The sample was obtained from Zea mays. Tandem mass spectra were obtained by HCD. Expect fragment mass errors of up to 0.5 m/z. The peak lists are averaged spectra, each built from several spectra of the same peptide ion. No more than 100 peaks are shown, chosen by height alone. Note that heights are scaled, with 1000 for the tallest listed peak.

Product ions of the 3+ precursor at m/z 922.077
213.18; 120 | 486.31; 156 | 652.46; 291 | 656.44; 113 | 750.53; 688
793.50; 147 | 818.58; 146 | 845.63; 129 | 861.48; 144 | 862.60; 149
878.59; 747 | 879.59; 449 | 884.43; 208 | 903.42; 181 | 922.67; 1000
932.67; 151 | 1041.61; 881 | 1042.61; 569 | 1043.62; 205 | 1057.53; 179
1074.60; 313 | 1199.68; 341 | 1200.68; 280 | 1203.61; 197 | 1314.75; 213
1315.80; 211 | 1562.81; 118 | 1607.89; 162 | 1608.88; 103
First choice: IDAHSMC[Carbamidomethyl]SPGFSC[Carbamidomethyl]DSAYQVTYIVR (90%)
Modified residues: carbamidomethylation on C7 and carbamidomethylation on C13
Molecular formula: C118H178N32O39S3
Monoisotopic mass: 2763.2091 Da
Bond coverage: 7 of 23
Residues the ladder does not order: I1-F11, S12-C13, S15-A16, T20-R24
Annotated peaks:
750.53 y6
861.48 y7-NH3
862.60 b16²⁺
878.59 y7
879.59 y7+i
884.43 b8-H2O
1041.61 y8
1042.61 y8+i
1057.53 b19²⁺
1199.68 y10
1200.68 y10+i
1203.61 b11
1314.75 y11
1315.80 y11+i